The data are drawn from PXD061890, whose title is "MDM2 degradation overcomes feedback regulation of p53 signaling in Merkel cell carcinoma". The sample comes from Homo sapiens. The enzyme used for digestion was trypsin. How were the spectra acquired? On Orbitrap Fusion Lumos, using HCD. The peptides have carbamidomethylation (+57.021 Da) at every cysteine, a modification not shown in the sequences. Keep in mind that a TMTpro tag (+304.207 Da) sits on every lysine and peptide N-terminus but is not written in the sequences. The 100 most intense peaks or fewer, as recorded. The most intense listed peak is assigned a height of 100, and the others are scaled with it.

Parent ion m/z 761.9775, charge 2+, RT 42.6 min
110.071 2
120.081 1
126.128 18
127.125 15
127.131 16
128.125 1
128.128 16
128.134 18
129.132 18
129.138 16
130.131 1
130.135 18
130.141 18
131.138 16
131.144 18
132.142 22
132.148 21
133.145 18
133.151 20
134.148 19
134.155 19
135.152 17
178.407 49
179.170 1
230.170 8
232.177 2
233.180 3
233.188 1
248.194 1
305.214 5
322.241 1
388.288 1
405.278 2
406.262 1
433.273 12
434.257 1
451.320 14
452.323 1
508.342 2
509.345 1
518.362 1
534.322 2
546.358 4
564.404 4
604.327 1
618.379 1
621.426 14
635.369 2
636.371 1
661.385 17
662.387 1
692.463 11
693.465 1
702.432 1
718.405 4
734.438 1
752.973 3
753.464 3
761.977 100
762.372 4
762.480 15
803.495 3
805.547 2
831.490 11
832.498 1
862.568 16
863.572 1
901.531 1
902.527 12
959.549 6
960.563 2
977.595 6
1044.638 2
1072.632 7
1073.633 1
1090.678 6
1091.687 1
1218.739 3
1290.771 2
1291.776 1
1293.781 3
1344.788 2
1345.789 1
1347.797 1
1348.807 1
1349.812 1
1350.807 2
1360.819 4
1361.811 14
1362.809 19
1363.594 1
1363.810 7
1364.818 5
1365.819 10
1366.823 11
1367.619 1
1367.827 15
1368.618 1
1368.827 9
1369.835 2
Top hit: QLDGLAGLK, very high
Bond coverage: 8 of 8
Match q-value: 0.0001
Measured neutral mass: 1521.940 Da
Order taken from the database: none
Identified fragments:
- 126.128: tag reporter
- 127.125: tag reporter
- 127.131: tag reporter
- 128.125: tag reporter
- 128.128: tag reporter
- 128.134: tag reporter
- 129.132: tag reporter
- 129.138: tag reporter
- 130.131: tag reporter
- 130.135: tag reporter
- 130.141: tag reporter
- 131.138: tag reporter
- 131.144: tag reporter
- 132.142: tag reporter
- 132.148: tag reporter
- 133.145: tag reporter
- 133.151: tag reporter
- 134.148: tag reporter
- 134.155: tag reporter
- 135.152: tag reporter
- 305.214: whole tag
- 405.278: a1+
- 433.273: b1+
- 451.320: y1+
- 452.323: y1+ isotope
- 518.362: a2+
- 546.358: b2+
- 564.404: y2+
- 621.426: y3+
- 661.385: b3+
- 662.387: b3+ isotope
- 692.463: y4+
- 693.465: y4+ isotope
- 718.405: b4+
- 752.973: parent-H2O++
- 753.464: parent-NH3++
- 761.977: parent++
- 762.480: parent++ isotope
- 803.495: a5+
- 805.547: y5+
- 831.490: b5+
- 832.498: b5+ isotope
- 862.568: y6+
- 863.572: y6+ isotope
- 902.527: b6+
- 959.549: b7+
- 977.595: y7+
- 1044.638: a8+
- 1072.632: b8+
- 1073.633: b8+ isotope
- 1090.678: y8+
- 1091.687: y8+ isotope